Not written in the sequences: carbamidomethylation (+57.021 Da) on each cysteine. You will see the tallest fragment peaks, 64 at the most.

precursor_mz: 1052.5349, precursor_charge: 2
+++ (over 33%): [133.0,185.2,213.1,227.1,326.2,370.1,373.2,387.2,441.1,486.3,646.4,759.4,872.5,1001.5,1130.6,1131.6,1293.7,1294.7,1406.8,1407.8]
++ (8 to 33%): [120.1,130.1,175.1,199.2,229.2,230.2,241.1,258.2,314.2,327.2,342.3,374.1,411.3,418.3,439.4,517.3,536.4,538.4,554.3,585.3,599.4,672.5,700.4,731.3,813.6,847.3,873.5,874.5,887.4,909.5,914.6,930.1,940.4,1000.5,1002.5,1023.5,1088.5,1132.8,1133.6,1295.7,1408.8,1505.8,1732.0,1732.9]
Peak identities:
y1 +R: 175.1
y3 +NE: 418.3
y4 +V: 517.3
y5 +E: 646.4
y6 +I: 759.4
y7 +I: 872.5
y8 +E: 1001.5
y9 +E: 1130.6
y10 +Y: 1293.7
y11 +L: 1406.8
y12 +V: 1505.8
y14 +PE: 1732.0
b2 +VL: 213.1
b3 +C: 373.2
b5 +PE: 599.4
a2: 185.2
b3+i: 374.1
y7+i: 873.5
y8+i: 1002.5
y9+i: 1131.6
y10+i: 1294.7
y11+i: 1407.8
y14+i: 1732.9
Top hit: VLCPEVLYEEIIEVNER (confident, 99%)
Mods: only the fixed ones
Monoisotopic mass: 2103.0558 Da
Error: -0.3 ppm
Share of listed intensity explained: 48%
Backbone bonds with an ion: 13 of 16
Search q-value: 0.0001
Observed mass: 2103.055 Da
Stretches of unproven order: V1-L2, P4-E5, N15-E16

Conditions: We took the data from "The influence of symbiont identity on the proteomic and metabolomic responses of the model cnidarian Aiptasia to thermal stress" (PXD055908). Taxon: Exaiptasia diaphana. Sample details: material: host tissue fraction (symbionts removed). Protease used: trypsin. The peptide ions were fragmented by HCD; the mass spectrometer was Orbitrap Fusion Lumos. The fragment scans are low resolution (about ±0.5 m/z).